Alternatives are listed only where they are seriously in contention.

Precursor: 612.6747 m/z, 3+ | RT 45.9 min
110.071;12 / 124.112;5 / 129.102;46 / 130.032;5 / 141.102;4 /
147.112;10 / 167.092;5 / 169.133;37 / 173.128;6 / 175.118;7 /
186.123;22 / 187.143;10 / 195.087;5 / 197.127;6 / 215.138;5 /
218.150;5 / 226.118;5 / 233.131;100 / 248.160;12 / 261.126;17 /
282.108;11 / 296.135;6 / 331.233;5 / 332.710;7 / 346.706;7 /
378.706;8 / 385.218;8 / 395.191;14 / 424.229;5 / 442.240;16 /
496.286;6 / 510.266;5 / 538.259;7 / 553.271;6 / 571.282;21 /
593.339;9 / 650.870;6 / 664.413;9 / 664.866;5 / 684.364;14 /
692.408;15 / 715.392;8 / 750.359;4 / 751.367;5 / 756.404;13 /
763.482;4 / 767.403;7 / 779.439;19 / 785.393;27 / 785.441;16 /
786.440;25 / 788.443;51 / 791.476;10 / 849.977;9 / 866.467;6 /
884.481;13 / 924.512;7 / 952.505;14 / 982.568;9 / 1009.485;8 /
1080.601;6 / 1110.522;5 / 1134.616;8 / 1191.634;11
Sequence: M[Oxidation]LPLREPVVTLEGHTK (99%)
Chemical formula: C81H138N22O24S | Monoisotopic mass: 1834.9975 Da | Intensity explained: 58% | Protein: Coronin-1A (CORO1A, P31146) | Species: Homo sapiens | Measured neutral mass: 1835.002 Da | Order not fixed by the main ion series: M1-L2, P3-E6, P7-V8, V9-T10
Fragment assignments: {"110.071": "imm(H)", "129.102": "y1-H2O", "147.112": "y1", "167.092": "internal GH-CO", "187.143": "internal TL-CO", "195.087": "internal GH", "197.127": "b2-CH4SO", "215.138": "internal TL", "233.131": "a2", "248.160": "y2", "261.126": "b2", "296.135": "internal GHT", "378.706": "b6++", "385.218": "y3", "424.229": "y4-H2O", "442.240": "y4", "496.286": "internal PLRE", "553.271": "y5-H2O", "571.282": "y5", "593.339": "internal PLREP", "684.364": "y6", "692.408": "b6-CH4SO", "756.404": "b6", "767.403": "y7-H2O", "779.439": "y14-H2O++", "788.443": "y14++", "866.467": "y8-H2O", "884.481": "y8", "1080.601": "y10", "1191.634": "y11-H2O"}

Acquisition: The sample was taken from Homo sapiens. Sample conditions: clinical group: histologically normal; time: adult; material: CD8+ T cells; extract: basic reversed-phase peptide fractionation; method: basic reversed-phase fractionation, LTQ Orbitrap Elite; fraction: 22. Frag. method: HCD.